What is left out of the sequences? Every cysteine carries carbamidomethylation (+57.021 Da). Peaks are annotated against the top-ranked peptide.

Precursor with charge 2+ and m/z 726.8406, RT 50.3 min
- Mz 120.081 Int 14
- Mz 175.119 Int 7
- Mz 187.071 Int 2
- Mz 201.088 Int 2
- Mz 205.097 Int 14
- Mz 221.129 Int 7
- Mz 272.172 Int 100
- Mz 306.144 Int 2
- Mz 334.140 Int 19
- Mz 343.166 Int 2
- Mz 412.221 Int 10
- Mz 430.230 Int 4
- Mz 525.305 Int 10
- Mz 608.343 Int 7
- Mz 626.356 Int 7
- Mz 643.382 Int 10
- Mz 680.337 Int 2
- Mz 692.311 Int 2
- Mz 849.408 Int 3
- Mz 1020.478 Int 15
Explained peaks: y1 +R 175.119, y2 +P 272.172, y7 849.408, y9 +GN 1020.478, b2 +FG 205.097, b3 +E 334.140, a3 306.144, internal-GE 187.071, immonium F 120.081
Candidate: FGEVGNGEYLDPR 0.99
PTMs: none | Error: -1.0 ppm | Explained intensity: 74% | Residues whose order the peaks leave open: F1-G2, G5-N6, G7-D11

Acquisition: Experimental condition: organism: Medusavirus; material: purified virus particles; extract: whole virion proteins, tryptic digest; genome: AP018495. Protein cleavage by trypsin. Analysis was carried out on Q Exactive Plus.